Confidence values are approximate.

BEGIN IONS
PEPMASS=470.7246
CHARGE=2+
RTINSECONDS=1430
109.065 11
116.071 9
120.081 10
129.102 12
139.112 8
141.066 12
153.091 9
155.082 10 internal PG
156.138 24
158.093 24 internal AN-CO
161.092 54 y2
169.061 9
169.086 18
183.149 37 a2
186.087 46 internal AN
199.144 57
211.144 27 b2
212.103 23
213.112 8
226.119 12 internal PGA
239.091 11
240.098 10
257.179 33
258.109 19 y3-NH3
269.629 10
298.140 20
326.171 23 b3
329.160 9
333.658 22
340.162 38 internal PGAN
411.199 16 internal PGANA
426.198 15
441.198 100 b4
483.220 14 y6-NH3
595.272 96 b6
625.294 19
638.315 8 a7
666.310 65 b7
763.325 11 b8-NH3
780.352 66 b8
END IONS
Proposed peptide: PLDDPGANAA, 99%
Chemical formula: C39H61N11O16
Monoisotopic mass: 939.4298 Da
Precursor mass error: +5.2 ppm
Matched intensity: 65%
Species: Mus musculus
Residues whose order the peaks leave open: P1-L2, P5-G6

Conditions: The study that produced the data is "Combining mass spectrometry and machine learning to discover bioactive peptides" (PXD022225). Taxon: Mus musculus. Conditions of this sample: material: brain; strain: C57BL/KS; genotype: Lepr db/+; health: lean control; time: age 15 weeks. Digestion: none; peptides measured without protease treatment. MS2 fragmentation method: HCD.